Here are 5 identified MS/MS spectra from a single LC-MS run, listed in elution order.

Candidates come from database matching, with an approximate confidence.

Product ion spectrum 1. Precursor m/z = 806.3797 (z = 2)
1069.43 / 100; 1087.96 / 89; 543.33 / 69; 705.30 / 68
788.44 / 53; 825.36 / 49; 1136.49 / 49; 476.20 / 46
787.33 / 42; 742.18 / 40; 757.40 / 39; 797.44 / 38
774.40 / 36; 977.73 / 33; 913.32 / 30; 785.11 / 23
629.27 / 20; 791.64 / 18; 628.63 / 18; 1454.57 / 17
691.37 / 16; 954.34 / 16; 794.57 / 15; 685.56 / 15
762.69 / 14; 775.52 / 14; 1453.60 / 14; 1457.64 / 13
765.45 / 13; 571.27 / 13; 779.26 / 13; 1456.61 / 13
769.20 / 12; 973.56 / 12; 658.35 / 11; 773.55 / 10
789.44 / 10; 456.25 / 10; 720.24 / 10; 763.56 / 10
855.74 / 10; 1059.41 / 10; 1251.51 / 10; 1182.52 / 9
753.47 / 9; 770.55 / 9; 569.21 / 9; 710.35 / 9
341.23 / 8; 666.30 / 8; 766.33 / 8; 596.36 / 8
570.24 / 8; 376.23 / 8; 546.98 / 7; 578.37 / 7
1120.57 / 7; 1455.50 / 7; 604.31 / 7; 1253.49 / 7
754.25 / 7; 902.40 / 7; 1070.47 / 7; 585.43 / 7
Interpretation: (+229.16)-MDSFDEDLARPS
Assignment confidence: almost certain, 99%
Lower-ranked matches: nothing close
Organism: Homo sapiens; Order taken from the database: S3-F4, P11-S12
Annotated peaks: y3-H2O (341.23), b2 (476.20), y5 (543.33), y10^2 (569.21), y6 (658.35), b10^2 (705.30), b4 (710.35), y7 (787.33), precursor-H2O^2 (797.44), b5 (825.36), y8 (902.40), b6 (954.34), b7 (1069.43), b7 M+1 (1070.47), y10 (1136.49), b8 (1182.52), y11 (1251.51), b9 (1253.49)

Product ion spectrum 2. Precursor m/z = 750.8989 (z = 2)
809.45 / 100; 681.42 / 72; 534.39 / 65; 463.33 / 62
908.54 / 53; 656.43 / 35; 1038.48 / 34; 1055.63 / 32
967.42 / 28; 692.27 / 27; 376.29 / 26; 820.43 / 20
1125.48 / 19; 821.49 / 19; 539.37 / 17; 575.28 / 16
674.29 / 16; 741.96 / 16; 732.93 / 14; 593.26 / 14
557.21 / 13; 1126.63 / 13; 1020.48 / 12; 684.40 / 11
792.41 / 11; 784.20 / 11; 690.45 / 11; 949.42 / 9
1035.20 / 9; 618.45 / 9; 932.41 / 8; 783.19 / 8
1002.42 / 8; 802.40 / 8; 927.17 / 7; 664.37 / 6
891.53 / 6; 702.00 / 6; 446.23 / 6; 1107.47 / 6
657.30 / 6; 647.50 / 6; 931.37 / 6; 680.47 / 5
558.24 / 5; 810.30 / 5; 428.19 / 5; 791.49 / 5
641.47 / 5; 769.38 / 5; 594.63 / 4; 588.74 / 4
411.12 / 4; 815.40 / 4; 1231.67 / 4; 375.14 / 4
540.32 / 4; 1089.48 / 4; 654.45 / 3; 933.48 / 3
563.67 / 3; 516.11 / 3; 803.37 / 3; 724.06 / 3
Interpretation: STGEAFVQFASK(+229.16)
Assignment confidence: almost certain, 99%
Lower-ranked matches: nothing close
Organism: Homo sapiens; Order taken from the database: S1-E4
Annotated peaks: b4 (375.14), y1 (376.29), b5-H2O (428.19), b5 (446.23), y2 (463.33), y3 (534.39), b6-H2O (575.28), b6 (593.26), b7-H2O (674.29), y4 (681.42), b7 (692.27), precursor-H2O^2 (741.96), y5-H2O (791.49), y5-NH3 or a8 (792.41), b8-H2O (802.40), y5 (809.45), y5 M+1 (810.30), b8 (820.43), y6-NH3 (891.53), y6 (908.54), b9-H2O (949.42), b9 (967.42), b10-H2O (1020.48), b10 (1038.48), y7 (1055.63), b11-H2O (1107.47), b11 (1125.48), y8 (1126.63)

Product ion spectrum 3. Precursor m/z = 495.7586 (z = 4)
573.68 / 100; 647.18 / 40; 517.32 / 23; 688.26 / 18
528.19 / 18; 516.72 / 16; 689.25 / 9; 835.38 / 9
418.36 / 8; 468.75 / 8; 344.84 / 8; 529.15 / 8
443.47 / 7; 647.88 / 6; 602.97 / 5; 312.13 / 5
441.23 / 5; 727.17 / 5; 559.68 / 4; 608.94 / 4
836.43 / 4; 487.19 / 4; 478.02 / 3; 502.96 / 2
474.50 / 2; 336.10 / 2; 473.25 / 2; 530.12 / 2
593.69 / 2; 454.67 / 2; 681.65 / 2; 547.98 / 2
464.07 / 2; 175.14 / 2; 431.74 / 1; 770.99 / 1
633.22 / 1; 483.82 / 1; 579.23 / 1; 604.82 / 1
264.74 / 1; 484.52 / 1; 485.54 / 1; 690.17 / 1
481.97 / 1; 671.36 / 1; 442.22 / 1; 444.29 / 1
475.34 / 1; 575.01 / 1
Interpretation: (+229.16)-RPPSAFFLFC(+57.02)SEHR
Assignment confidence: almost certain, 99%
Lower-ranked matches: nothing close
Organism: Homo sapiens; Order taken from the database: R1-F6, H13-R14
Annotated peaks: y2 (312.13), y5^2 (344.84), y6^2 (418.36), y3 (441.23), y3 M+1 (442.22), b6^2 (443.47), b7^2 (516.72), y4 (528.19), y4 M+1 (529.15), b8^2 (573.68), b9^2 (647.18), y5 (688.26), y5 M+1 (689.25), y6 (835.38), y6 M+1 (836.43)

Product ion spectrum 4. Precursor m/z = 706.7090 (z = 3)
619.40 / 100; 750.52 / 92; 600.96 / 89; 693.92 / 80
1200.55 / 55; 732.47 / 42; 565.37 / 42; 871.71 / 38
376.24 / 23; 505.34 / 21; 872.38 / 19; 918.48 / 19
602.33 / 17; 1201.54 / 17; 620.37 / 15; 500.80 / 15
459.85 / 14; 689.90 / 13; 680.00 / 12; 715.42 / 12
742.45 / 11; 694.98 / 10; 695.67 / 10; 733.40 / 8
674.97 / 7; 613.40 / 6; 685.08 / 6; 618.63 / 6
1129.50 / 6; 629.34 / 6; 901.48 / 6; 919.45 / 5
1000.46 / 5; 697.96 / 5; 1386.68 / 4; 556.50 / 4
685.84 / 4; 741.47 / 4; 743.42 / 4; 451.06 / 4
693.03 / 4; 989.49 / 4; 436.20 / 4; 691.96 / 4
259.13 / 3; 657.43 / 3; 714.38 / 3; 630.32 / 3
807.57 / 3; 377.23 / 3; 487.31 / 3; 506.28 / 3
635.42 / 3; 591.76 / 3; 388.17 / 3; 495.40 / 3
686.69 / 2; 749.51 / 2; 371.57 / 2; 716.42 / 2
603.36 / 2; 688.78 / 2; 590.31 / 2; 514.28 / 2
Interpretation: (+229.16)-VANVEEEEAWINEK(+229.16)
Assignment confidence: almost certain, 99%
Lower-ranked matches: nothing close
Organism: Homo sapiens; Order taken from the database: V1-N3
Annotated peaks: y1 (376.24), y1 M+1 (377.23), y5^2 (459.85), y2-H2O (487.31), y6^2 (495.40), b7^2 (500.80), y2 (505.34), y2 M+1 (506.28), b3 (514.28), b8^2 (565.37), b9^2 (600.96), y3-NH3 (602.33), y3-NH3 M+1 (603.36), b4 (613.40), y3 (619.40), y3 M+1 (620.37), y9-H2O^2 (680.00), y9^2 (688.78), b10^2 (693.92), y4-NH3 (715.42), y4-NH3 M+1 (716.42), y4 (732.47), y4 M+1 (733.40), b11-H2O^2 (741.47), b5 (742.45), b5 M+1 (743.42), b11^2 (750.52), b12^2 (807.57), b13^2 (871.71), y5-NH3 (901.48), y5 (918.48), y5 M+1 (919.45), y6 (989.49), b7 (1000.46), b8 (1129.50), b9 (1200.55), b9 M+1 (1201.54), b10 (1386.68)

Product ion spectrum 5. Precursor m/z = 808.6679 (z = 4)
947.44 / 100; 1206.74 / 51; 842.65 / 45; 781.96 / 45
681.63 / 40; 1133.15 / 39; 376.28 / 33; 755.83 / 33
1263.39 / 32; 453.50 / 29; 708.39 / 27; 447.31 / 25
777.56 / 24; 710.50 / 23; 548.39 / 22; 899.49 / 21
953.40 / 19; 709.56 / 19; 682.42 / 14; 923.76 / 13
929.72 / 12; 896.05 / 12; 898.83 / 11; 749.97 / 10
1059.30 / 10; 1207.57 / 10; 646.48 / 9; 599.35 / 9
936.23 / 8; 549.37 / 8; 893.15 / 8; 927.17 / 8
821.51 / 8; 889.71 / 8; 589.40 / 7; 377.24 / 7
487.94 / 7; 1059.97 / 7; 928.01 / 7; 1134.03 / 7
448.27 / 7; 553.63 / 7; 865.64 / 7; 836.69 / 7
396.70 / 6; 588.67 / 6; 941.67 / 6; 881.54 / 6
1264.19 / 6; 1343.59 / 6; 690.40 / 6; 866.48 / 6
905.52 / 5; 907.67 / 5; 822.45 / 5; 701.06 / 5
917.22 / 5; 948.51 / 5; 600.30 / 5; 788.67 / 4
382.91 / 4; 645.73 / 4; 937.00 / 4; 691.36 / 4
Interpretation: (+229.16)-HTGPGILS(-18.01)MANAGPNTNGSQFFIC(+57.02)TAK(+229.16)
Assignment confidence: highly likely, 85%
Lower-ranked matches: nothing close
Organism: Homo sapiens; Order taken from the database: H1-I6, M9-A12, P14-Q20
Annotated peaks: y1 (376.28), y1 M+1 (377.24), b6^2 (396.70), y2 (447.31), y2 M+1 (448.27), b7^2 (453.50), b8^2 (487.94), y3 (548.39), y3 M+1 (549.37), b12^2 (681.63), y4-H2O (690.40), y4 (708.39), y5 (821.51), y5 M+1 (822.45), b7 (905.52), y14^2 (907.67), y15^2 (936.23), b20^2 (1059.30)

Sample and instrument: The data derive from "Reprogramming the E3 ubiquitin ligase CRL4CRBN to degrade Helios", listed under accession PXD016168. Taxonomy: Homo sapiens. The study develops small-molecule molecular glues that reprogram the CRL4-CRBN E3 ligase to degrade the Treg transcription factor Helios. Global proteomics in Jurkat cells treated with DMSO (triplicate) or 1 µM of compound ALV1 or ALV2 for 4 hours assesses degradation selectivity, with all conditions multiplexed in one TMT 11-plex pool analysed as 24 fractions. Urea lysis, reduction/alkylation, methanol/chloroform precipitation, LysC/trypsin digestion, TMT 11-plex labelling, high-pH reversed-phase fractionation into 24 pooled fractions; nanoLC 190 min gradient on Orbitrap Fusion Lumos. Proteolytic enzyme: trypsin. The instrument was Orbitrap Fusion Lumos, and the fragmentation method was CID. Low-resolution MS/MS; allow 0.5 m/z on fragment masses.